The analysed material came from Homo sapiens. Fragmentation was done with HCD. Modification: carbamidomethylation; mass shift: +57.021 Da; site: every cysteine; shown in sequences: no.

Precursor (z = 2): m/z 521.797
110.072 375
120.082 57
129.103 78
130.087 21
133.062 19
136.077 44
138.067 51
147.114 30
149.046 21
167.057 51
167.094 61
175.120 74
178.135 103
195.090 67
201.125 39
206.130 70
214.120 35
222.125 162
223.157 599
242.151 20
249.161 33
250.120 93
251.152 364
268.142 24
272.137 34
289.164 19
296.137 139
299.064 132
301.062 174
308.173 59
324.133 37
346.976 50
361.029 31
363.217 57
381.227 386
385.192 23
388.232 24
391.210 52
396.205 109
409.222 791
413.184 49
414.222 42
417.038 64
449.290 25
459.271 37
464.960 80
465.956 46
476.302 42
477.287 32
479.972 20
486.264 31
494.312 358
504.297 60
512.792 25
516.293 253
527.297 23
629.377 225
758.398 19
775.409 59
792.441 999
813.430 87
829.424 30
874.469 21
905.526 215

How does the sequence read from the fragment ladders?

The 2+ precursor ion, m/z 521.797, has neutral mass 1041.579 Da.

y series | from C-terminus | start H2O + H+ (19.018):
y1 175.120: +156.102 = R
y2 289.164: +114.044 = N
y3 388.232: +99.068 = V
y4 459.271: +71.039 = A
y5 516.293: +57.022 = G
y6 629.377: +113.084 = L/I
y7 792.441: +163.064 = Y
y8 905.526: +113.085 = L/I
Subtracting the last y ion from MH+: 137.06 = H

b ladder (N-terminus first), start = proton (1.007):
b2 251.152: +250.145 = a gap that fits H + L/I (order open)
b4 527.297: +276.145 = a gap that fits L/I + Y (order open)

Result: HIYLGAVNR, 1041.572 Da (calculated). Caveat: nothing in these steps tells L from I.

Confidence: almost certain
Marked peaks:
110.072 imm(H)
136.077 imm(Y)
175.120 y1
214.120 internal VN
223.157 a2
242.151 internal LGA
251.152 b2
272.137 y2-NH3
289.164 y2
388.232 y3
396.205 b3-H2O
459.271 y4
512.792 p-H2O²⁺
516.293 y5
527.297 b4
629.377 y6
775.409 y7-NH3
792.441 y7
905.526 y8